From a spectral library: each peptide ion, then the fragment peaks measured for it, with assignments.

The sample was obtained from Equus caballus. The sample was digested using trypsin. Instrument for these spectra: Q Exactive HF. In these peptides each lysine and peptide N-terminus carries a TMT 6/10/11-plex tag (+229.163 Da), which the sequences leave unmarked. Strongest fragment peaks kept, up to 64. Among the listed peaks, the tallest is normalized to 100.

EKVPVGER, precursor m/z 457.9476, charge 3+
110.07, int 12
112.09, int 9 (imm R-NH3)
113.07, int 3
115.09, int 6
116.07, int 11
120.08, int 10
136.08, int 4
158.09, int 14 (y1-NH3)
158.14, int 5
169.13, int 7
175.12, int 69 (y1)
176.16, int 4
187.07, int 4
188.16, int 4
197.13, int 5
213.61, int 6
230.17, int 41 (whole tag)
246.16, int 7
248.18, int 30
254.15, int 3 (int PVG)
255.14, int 3
269.12, int 3
288.20, int 6
326.15, int 7
331.22, int 5 (a1)
343.17, int 3 (y3-H2O)
344.16, int 6 (y3-NH3)
344.74, int 10
358.74, int 16 (b2++)
359.21, int 7 (b1)
361.18, int 6 (y3)
376.28, int 8
394.28, int 25
408.27, int 41 (b3++)
436.28, int 4
442.80, int 3
449.27, int 3
451.95, int 3 (precursor-H2O+++)
460.25, int 3 (y4)
492.34, int 12
506.33, int 12 (b5++)
507.32, int 9 (y7++)
534.84, int 16 (b6++)
540.28, int 6 (y5-NH3)
543.81, int 4
557.30, int 27 (y5)
559.34, int 8
571.84, int 8
585.37, int 9
598.85, int 6
599.36, int 7 (b7++)
607.36, int 24
607.86, int 100
621.86, int 3
630.42, int 6
656.37, int 7 (y6)
658.41, int 10
985.54, int 3
1039.56, int 3
1040.59, int 3
1055.59, int 5
1057.58, int 25
1061.60, int 3
1063.60, int 6
Match confidence: 99%

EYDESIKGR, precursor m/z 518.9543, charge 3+
110.07, int 4
112.09, int 6 (imm R-NH3)
136.08, int 8 (imm Y)
149.04, int 12
158.09, int 5 (y1-NH3)
167.06, int 31
173.13, int 4
175.12, int 17 (y1)
176.16, int 3
188.16, int 5
213.00, int 13
221.08, int 3
223.06, int 4
225.04, int 5
230.17, int 100 (whole tag)
232.13, int 4
232.14, int 5 (y2)
239.09, int 7
247.20, int 19
248.18, int 5
279.10, int 3
281.05, int 14
299.06, int 90
326.97, int 3
331.22, int 8 (a1)
336.19, int 37
344.98, int 22
359.03, int 13
359.21, int 18 (b1)
376.28, int 4
385.26, int 32
395.26, int 21 (y5++)
415.04, int 11
450.78, int 5 (y6-H2O++)
459.78, int 49 (y6++)
472.30, int 5
512.95, int 4 (precursor-H2O+++)
522.28, int 6 (b2)
529.37, int 6
572.37, int 12 (y3-NH3)
598.83, int 10 (y8++)
636.30, int 4
637.30, int 38 (b3)
648.36, int 3
662.36, int 9 (b7++)
663.35, int 7
690.36, int 6
690.85, int 7
691.86, int 7
698.87, int 28
699.37, int 38
700.41, int 8
701.41, int 15
760.43, int 4
764.44, int 3
766.34, int 13 (b4)
835.37, int 5 (b5-H2O)
853.38, int 12 (b5)
878.46, int 3
879.46, int 4
1238.60, int 7
1240.60, int 4
1242.60, int 3
1244.62, int 7
Match confidence: 99%

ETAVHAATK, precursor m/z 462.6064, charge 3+
110.07, int 100 (imm H)
112.08, int 6
115.09, int 1
136.08, int 2
166.06, int 2
170.12, int 2
173.15, int 2
175.11, int 3
175.12, int 4
176.16, int 1
181.11, int 3 (int HA-CO)
184.12, int 1
188.16, int 2
209.10, int 4 (int HA)
211.11, int 1
213.51, int 2
229.12, int 2
230.17, int 26 (whole tag)
247.18, int 2
248.18, int 24
269.11, int 1
272.19, int 2
285.68, int 2
286.14, int 6
290.67, int 3
296.69, int 3
325.15, int 7
331.22, int 1 (a1)
339.23, int 3
343.16, int 3
359.21, int 3 (b1)
361.21, int 2
367.23, int 14
370.22, int 1 (y5-NH3++)
376.28, int 12 (y1)
378.73, int 1 (y5++)
384.22, int 7 (b5++)
415.29, int 1
419.73, int 2 (b6++)
429.27, int 3
432.23, int 2
433.30, int 3
443.28, int 5
454.26, int 1
460.26, int 6 (b2)
477.32, int 12 (y2)
480.31, int 4
487.27, int 2
503.30, int 4 (a3)
513.29, int 2 (b3-H2O)
517.32, int 1
531.30, int 27 (b3)
545.31, int 2
546.32, int 2
548.36, int 16 (y3)
566.33, int 2
580.34, int 4
588.28, int 2
602.37, int 5 (y4-NH3)
619.40, int 17 (y4)
629.36, int 2
630.37, int 32 (b4)
659.40, int 1
756.46, int 1 (y5)
Match confidence: 99%

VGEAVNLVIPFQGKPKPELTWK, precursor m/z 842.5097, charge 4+
120.08, int 6 (imm F)
176.16, int 7
214.12, int 8 (int VN)
217.13, int 5
230.17, int 66 (whole tag)
248.18, int 13
301.24, int 9 (a1)
327.20, int 5 (int VNL)
329.24, int 10 (b1)
331.22, int 6
343.21, int 15
349.24, int 5
376.28, int 15 (y1)
386.26, int 5 (b2)
400.23, int 15
419.29, int 6
430.29, int 13
456.77, int 17
473.33, int 5
490.32, int 7
515.30, int 16 (b3)
543.37, int 8
562.36, int 10 (y2)
586.34, int 37 (b4)
657.41, int 5 (a5)
663.40, int 9 (y3)
685.41, int 33 (b5)
728.95, int 18 (y8++)
748.12, int 4
748.46, int 40 (y13+++)
776.49, int 7 (y4)
786.15, int 7 (y14+++)
787.47, int 13 (int PFQGK)
798.45, int 5
799.45, int 100 (b6)
821.48, int 5
834.49, int 5
884.54, int 6 (a7)
912.53, int 59 (b7)
936.09, int 14 (y10++)
991.61, int 5 (y11-NH3++)
1000.12, int 9 (y11++)
1002.58, int 16 (y6)
1011.60, int 43 (b8)
1019.57, int 6
1043.62, int 11
1070.64, int 9
1073.65, int 6 (y12++)
1074.16, int 10 (y12++ iso1)
1113.67, int 6 (y13-NH3++)
1121.68, int 11
1122.18, int 94 (y13++)
1124.69, int 19 (b9)
1166.64, int 7
1178.72, int 14 (y14++)
1228.76, int 5
1241.78, int 5
1265.71, int 7
1299.77, int 5
1456.89, int 18 (y8)
1554.89, int 7
1555.89, int 11
1556.90, int 14
2086.23, int 11
Match confidence: 99%

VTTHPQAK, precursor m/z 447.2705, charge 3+
110.07, int 100 (imm H)
111.06, int 4
115.09, int 29
149.04, int 3
155.08, int 6
157.06, int 3
167.06, int 3
176.16, int 3
183.08, int 5
188.16, int 3
198.12, int 15 (int PQ-CO)
211.12, int 2
214.28, int 4
214.29, int 5
224.16, int 2 (y2++)
225.04, int 2
226.12, int 32 (int PQ)
230.17, int 41 (whole tag)
235.12, int 2 (int HP)
279.18, int 18
297.16, int 5 (int PQA)
298.69, int 2
301.24, int 17 (a1)
312.69, int 2
320.70, int 11
325.69, int 3 (b4-H2O++)
328.20, int 21 (y4-NH3++)
329.24, int 28 (b1)
334.70, int 6 (b4++)
336.72, int 39 (y4++)
343.01, int 3
359.03, int 7
361.02, int 14
376.28, int 42 (y1)
386.26, int 6
386.30, int 2
402.29, int 3 (a2)
405.25, int 2 (y5++)
412.28, int 4 (b2-H2O)
430.29, int 43 (b2)
433.26, int 2
459.31, int 3
469.30, int 4
487.31, int 26
487.34, int 2
503.34, int 22 (a3)
513.32, int 34 (b3-H2O)
515.30, int 3
531.33, int 84 (b3)
557.36, int 3 (y3-H2O)
558.34, int 41 (y3-NH3)
574.37, int 2
575.37, int 62 (y3)
591.85, int 5
596.37, int 7
622.39, int 5
624.37, int 7
637.39, int 4
639.39, int 2
640.40, int 41 (a4)
650.38, int 6 (b4-H2O)
667.39, int 2
668.39, int 28 (b4)
672.42, int 43 (y4)
Match confidence: 99%